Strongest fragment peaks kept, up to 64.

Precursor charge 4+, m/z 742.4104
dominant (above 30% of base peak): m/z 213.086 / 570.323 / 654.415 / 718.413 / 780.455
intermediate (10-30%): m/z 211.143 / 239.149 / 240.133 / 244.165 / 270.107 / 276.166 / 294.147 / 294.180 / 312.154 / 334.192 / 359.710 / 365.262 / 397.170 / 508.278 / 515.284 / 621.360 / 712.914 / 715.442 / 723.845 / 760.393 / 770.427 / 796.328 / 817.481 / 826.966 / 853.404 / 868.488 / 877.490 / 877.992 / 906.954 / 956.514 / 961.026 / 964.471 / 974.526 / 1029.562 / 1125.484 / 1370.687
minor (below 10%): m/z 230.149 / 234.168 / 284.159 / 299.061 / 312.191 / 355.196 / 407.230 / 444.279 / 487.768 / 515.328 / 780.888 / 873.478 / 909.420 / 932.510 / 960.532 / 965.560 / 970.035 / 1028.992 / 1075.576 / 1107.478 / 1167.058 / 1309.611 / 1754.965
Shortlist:
- KASSPVPLPPVTHLDLTPSPDVPLTIM[Oxidation]K (secure, 99%)
Modified residues: oxidation on M27
Chemical formula: C135H224N32O40S
Theoretical neutral mass: 2965.6198 Da
Explained intensity: 66%
Bonds covered: 15 of 27
Species: Homo sapiens
Order not shown by the fragments: K1-V6, P9-L14, P18-S19, M27-K28
Identified fragments: 211.143 internal-PL, 213.086 internal-PD, 230.149 y2-CH4SO, 284.159 internal-SPV, 294.147 y2, 294.180 internal-PVP, 312.154 internal-PDV, 312.191 internal-LTP, 334.192 b7^2+, 359.710 y6^2+, 397.170 internal-PSPD, 407.230 y3, 444.279 y4-CH4SO, 508.278 y4, 515.284 y9^2+, 570.323 b6, 621.360 y5, 654.415 y6-CH4SO, 712.914 b14^2+, 718.413 y6, 770.427 b15^2+, 780.455 b8, 817.481 y7, 826.966 b16^2+, 868.488 b17-H2O^2+, 877.490 b17^2+, 877.992 b17^2+ isotope, 932.510 y8, 960.532 b19-H2O^2+, 961.026 b19-NH3^2+, 965.560 y9-CH4SO, 1029.562 y9, 1075.576 b21^2+

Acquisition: Sample species: Homo sapiens. Experimental condition: strain: MDA-MB-231; material: conditioned medium (secretome); method: SILAC, Q Exactive. Protein cleavage by trypsin. Fragmented using HCD.